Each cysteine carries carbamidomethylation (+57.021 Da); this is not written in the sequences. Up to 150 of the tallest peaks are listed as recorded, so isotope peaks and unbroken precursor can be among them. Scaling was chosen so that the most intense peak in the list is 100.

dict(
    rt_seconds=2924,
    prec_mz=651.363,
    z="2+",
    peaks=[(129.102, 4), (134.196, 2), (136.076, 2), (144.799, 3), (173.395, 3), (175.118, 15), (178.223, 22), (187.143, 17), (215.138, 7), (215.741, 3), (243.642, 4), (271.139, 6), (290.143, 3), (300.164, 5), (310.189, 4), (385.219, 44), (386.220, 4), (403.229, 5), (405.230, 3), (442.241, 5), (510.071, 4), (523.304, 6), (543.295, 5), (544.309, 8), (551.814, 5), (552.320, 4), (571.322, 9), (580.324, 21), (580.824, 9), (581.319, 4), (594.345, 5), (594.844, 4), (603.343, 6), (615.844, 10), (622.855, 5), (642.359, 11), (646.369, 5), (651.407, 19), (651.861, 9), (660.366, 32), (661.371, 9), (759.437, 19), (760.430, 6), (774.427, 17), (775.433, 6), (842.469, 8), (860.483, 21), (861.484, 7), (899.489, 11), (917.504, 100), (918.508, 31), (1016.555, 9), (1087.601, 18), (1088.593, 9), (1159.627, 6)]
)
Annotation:
y9	917.504
b3	385.219
y6	660.366
y9+i	918.508
y8	860.483
y10²⁺	580.324
y7	759.437
y1	175.118
b6	642.359
b9	899.489
y11²⁺	615.844
y10-H2O²⁺	571.322
y10²⁺+i	580.824
y6+i	661.371
y8-H2O	842.469
y8+i	861.484
y5	603.343
y10	1159.627
y3	403.229
internal K(gg)G	300.164
b4	442.241
b5	543.295
b3+i	386.220
y2	290.143
Best match: AAK(gg)GTVGSILDR
Reliability: confident
Lower-ranked matches: none
Modifications: a diglycine remnant of ubiquitin on K3; Explained intensity: 64%; Bond coverage: 10 of 11; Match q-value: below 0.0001; Protein's organism: Homo sapiens

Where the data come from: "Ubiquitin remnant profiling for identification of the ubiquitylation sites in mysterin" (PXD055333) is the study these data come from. Sampled organism(s): Homo sapiens. Sample details: strain: HEK293T; material: cells; genotype: mysterin RZ finger mutant (H4509A) overexpression; extract: K-ε-GG ubiquitin remnant peptide enrichment. The proteins underwent trypsin digestion. Recorded with HCD fragmentation (instrument: Orbitrap Fusion Lumos).